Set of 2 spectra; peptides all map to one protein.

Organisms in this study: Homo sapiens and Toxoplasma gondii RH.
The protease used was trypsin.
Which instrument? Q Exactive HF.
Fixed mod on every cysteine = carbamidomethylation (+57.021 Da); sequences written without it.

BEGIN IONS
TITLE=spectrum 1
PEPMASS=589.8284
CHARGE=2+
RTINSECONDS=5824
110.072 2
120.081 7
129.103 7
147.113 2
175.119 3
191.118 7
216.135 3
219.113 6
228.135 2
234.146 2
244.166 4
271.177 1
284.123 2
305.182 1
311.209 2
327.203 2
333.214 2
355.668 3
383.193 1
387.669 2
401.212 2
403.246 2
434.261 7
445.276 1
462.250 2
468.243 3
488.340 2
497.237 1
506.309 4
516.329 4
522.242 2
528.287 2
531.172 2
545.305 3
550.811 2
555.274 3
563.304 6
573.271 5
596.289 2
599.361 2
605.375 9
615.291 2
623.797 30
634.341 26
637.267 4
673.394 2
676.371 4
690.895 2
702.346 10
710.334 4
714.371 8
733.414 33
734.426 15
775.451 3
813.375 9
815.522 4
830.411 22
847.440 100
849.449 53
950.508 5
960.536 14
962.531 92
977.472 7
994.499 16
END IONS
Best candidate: AFLNVAETVSK
Confidence: very strong
Peak labels: y1 147.113; y2 234.146; y3 333.214; y4 434.261; y5 563.304; y6 634.341; y7 733.414; y9 960.536; b2 219.113; b5 545.305; y1-H2O 129.103; y2-H2O 216.135; b5-NH3 528.287; a2 191.118; internal LN 228.135; internal LNV 327.203; Imm-F 120.081
Probable second peptide in the scan: RVFITDDFHDM(+15.99)MPK, charge 3, m/z 589.95; its peaks: y2 244.166; b3 403.246; b4 516.329; y4 522.242; y5 637.267; b8 994.499

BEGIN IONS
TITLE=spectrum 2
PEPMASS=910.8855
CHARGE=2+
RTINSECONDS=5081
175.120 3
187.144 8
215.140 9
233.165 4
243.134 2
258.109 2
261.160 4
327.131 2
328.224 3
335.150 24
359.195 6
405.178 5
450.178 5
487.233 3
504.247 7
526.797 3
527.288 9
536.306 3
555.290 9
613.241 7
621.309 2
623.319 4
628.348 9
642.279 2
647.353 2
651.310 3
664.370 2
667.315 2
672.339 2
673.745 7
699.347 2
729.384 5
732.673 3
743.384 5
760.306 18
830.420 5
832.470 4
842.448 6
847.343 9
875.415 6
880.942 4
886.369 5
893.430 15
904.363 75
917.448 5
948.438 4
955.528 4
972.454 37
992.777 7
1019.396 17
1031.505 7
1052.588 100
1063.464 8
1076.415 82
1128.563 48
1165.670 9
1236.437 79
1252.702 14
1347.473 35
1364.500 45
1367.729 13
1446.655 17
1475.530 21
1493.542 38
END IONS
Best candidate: TLLEQCGDGSFYDCR
Confidence: very strong
Peak labels: y1 175.120; y2 335.150; y3 450.178; y4 613.241; y5 760.306; y6 847.343; y7 904.363; y8 1019.396; y9 1076.415; y10 1236.437; y11 1364.500; y12 1493.542; b2 215.140; b3 328.224; y11-NH3 1347.473; y11-H2O^2+ 673.745; y12-H2O 1475.530; a2 187.144; internal LE 243.134; internal EQ 258.109

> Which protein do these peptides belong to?
Putative transmembrane protein (BN1205_007130, A0A125YZ16, Toxoplasma gondii).

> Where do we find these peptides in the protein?
TLLEQCGDGSFYDCR (178-192), AFLNVAETVSK (536-546).

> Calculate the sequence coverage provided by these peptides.
Covered: 26 of 771 residues = 3%.